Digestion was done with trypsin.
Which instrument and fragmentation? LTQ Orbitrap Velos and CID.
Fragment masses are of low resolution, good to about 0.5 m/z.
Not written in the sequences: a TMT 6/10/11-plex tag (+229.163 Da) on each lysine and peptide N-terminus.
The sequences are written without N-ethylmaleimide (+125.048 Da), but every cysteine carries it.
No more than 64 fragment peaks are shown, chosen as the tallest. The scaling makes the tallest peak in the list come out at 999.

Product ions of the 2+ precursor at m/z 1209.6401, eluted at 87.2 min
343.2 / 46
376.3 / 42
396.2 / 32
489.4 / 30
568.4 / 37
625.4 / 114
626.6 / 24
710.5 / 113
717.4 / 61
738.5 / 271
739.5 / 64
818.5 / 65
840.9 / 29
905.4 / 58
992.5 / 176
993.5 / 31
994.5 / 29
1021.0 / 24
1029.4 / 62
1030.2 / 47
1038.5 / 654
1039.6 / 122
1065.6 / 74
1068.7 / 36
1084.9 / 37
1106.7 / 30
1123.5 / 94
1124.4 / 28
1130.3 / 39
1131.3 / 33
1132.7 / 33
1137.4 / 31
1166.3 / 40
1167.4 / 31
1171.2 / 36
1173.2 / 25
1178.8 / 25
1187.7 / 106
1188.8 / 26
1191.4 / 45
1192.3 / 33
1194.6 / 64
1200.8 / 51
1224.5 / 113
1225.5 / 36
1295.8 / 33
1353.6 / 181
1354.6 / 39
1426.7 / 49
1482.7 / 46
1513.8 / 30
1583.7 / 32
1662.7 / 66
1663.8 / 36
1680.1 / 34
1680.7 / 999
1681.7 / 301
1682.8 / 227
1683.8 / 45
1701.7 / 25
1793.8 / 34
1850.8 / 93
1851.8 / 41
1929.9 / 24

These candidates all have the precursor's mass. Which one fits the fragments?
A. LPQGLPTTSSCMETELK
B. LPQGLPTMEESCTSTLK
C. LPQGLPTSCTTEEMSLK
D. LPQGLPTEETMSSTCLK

Final answer: D, LPQGLPTEETMSSTCLK.

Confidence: 99%
Interpreted peaks: 376.3 (y1 +K), 489.4 (y2 +L), 717.4 (y3 +C), 905.4 (y5 +ST), 992.5 (y6 +S), 1123.5 (y7 +M), 1224.5 (y8 +T), 1353.6 (y9 +E), 1482.7 (y10 +E), 1680.7 (y12 +PT), 840.9 (y12^2+), 1793.8 (y13 +L), 1850.8 (y14 +G), 1038.5 (y16^2+ +PQ), 343.2 (b1 +L), 568.4 (b3 +PQ), 625.4 (b4 +G), 738.5 (b5 +L), 1065.6 (b8 +PTE), 1194.6 (b9 +E), 1295.8 (b10 +T), 1426.7 (b11 +M), 1513.8 (b12 +S), 1701.7 (b14 +ST), 1929.9 (b15 +C), 1662.7 (y12-H2O), 710.5 (a5), 1200.8 (p-H2O^2+), 739.5 (b5 isotope), 993.5 (y6 isotope), 1124.4 (y7 isotope), 1225.5 (y8 isotope), 1354.6 (y9 isotope), 1681.7 (y12 isotope), 1851.8 (y14 isotope)